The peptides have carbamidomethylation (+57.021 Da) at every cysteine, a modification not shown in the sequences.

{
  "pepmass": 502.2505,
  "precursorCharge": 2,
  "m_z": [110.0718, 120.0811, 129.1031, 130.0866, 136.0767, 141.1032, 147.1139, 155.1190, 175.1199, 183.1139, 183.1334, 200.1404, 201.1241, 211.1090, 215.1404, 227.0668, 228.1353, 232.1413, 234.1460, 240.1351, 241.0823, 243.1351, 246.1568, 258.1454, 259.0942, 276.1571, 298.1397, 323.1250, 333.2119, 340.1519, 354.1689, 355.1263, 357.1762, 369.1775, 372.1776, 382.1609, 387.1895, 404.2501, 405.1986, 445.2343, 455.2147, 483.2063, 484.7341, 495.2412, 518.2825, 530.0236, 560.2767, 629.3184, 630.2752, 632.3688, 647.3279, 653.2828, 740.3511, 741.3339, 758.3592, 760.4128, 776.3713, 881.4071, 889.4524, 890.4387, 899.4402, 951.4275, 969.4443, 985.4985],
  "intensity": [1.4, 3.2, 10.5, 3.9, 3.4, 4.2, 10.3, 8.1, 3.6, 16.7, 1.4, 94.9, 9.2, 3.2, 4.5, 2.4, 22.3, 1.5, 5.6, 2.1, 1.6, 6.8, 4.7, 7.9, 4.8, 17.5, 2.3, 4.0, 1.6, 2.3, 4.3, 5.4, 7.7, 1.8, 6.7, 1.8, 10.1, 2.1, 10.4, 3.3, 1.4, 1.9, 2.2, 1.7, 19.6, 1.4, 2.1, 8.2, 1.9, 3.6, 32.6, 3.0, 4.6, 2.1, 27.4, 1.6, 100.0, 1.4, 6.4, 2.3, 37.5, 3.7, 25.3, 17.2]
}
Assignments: y(1)-H2O at 129.1031, y(1)-NH3 at 130.0866, y(1) at 147.1139, a(2) at 200.1404, b(2)-NH3 at 211.1090, internal LE-CO at 215.1404, b(2) at 228.1353, internal EE-H2O at 241.0823, internal LE at 243.1351, y(2)-H2O at 258.1454, internal EE at 259.0942, y(2) at 276.1571, b(3)-NH3 at 340.1519, internal LEE-H2O at 354.1689, b(3) at 357.1762, internal LEE at 372.1776, y(3)-H2O at 387.1895, y(3) at 405.1986, y(7)++ at 445.2343, y(4) at 518.2825, y(5)-H2O at 629.3184, y(5) at 647.3279, y(6)-H2O at 758.3592, y(6) at 776.3713, y(7) at 889.4524
Candidate: NLEELEEK
Estimated confidence: near certain, 99%
Next best: none
Modified residues: none | Formula: C42H70N10O18 | Explained intensity: 68% | Backbone bonds with an ion: 7 of 7 | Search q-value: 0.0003 | Taxon: Homo sapiens | Observed mass: 1002.486 Da | Order not shown by the fragments: none

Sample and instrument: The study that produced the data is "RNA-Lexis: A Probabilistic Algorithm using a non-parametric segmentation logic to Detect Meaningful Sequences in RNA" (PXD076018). This sample is of Homo sapiens origin. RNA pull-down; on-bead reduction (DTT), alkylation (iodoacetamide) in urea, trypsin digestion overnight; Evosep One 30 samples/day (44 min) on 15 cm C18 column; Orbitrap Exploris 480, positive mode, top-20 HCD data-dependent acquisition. The proteins underwent trypsin digestion. Data were collected on Orbitrap Exploris 480. Fragments with a clear isotope pattern were recalculated as singly charged ions.